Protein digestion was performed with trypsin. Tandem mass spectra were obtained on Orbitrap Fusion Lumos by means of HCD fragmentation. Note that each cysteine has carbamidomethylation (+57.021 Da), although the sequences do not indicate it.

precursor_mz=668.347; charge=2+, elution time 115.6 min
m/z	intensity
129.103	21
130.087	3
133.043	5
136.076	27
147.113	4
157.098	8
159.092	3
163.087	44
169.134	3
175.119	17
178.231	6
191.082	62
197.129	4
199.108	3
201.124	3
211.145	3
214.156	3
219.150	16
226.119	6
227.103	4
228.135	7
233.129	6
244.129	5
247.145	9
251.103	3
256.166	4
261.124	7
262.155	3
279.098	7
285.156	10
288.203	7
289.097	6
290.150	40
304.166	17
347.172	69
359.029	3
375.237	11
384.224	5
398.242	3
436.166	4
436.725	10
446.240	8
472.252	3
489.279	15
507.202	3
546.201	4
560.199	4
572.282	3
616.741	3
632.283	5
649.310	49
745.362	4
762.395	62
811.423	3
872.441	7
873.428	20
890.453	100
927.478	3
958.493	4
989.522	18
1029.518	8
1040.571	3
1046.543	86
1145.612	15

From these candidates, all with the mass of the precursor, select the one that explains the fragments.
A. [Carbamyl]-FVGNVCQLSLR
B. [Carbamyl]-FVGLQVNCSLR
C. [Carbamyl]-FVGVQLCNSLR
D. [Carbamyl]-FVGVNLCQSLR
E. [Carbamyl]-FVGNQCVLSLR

C fits best. Matching b and y ions: 9 for A, 10 for B, 14 for C, 11 for D and 9 for E.

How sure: highly likely
Ion assignments: 890.453: y7; 1046.543: y9; 347.172: b3; 191.082: b1; 762.395: y6; 649.310: y5; 163.087: a1; 290.150: b2; 129.103: internal VG-28; 873.428: y7-17; 989.522: y8; 175.119: y1; 1145.612: y10; 489.279: y4; 375.237: y3; 436.725: y7-18(2+); 285.156: internal GVQ; 157.098: internal VG; 1029.518: y9-17; 446.240: b4; 288.203: y2; 228.135: internal VQ; 872.441: y7-18; 632.283: y5-17; 384.224: internal VGVQ; 133.043: imm. C(cam); 256.166: internal VGV; 745.362: y6-17; 472.252: y4-17; 201.124: internal SL; 398.242: internal GVQL; 262.155: a2